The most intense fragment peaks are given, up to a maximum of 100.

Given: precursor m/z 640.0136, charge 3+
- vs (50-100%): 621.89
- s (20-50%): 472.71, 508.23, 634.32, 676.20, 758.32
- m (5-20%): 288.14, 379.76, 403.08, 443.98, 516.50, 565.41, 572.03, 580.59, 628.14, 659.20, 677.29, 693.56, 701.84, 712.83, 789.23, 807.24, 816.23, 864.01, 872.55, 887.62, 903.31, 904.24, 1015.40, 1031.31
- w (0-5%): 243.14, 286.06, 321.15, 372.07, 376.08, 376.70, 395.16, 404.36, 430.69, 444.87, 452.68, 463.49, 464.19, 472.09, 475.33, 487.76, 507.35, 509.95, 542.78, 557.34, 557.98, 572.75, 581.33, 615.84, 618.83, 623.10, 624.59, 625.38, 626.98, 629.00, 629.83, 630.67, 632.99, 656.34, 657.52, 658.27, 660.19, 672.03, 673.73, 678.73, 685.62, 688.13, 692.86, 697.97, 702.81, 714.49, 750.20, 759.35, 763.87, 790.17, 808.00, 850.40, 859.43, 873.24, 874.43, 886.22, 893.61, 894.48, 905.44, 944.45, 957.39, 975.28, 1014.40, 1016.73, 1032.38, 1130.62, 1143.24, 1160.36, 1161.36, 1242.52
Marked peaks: 621.89 -> b10 2+; 676.20 -> y5; 508.23 -> b8 2+; 758.32 -> b5; 472.71 -> b7 2+; 516.50 -> y9 2+; 403.08 -> y3; 701.84 -> b11 2+; 659.20 -> b4 or y5-NH3; 288.14 -> y2; 903.31 -> y7; 565.41 -> b9 2+; 677.29 -> y5 isotope; 816.23 -> b13 2+; 379.76 -> b5 2+; 789.23 -> y6; 1015.40 -> b8; 580.59 -> y10 2+; 904.24 -> y7 isotope; 1031.31 -> y9; 487.76 -> y8 2+; 759.35 -> b5 isotope; 944.45 -> b7; 1014.40 -> y9-NH3; 790.17 -> y6 isotope; 957.39 -> y8-NH3; 1160.36 -> y10; 658.27 -> y5-H2O; 1032.38 -> y9 isotope
Candidate sequences:
1. [+229.1629]-NTTLVEGANLC[+57.0215]LDLR 0.99
Modified residues: a TMT 6/10/11-plex tag on the N-terminus and carbamidomethylation on C11; Precursor error: -0.1 ppm; Explained intensity: 65%; Bonds covered: 9 of 14; Residues the ladder does not order: N1-V5, L14-R15

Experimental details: Species listed for the study: Homo sapiens and Mus musculus. Recorded for this sample: material: hippocampus; tmt channels: Ubqln2 knockout and wild type littermates mixed; method: TMT10-plex SPS-MS3, Orbitrap Fusion; fraction: 5. Digest: trypsin. MS/MS fragmentation: CID. Fragment masses are of low resolution, good to about 0.5 m/z.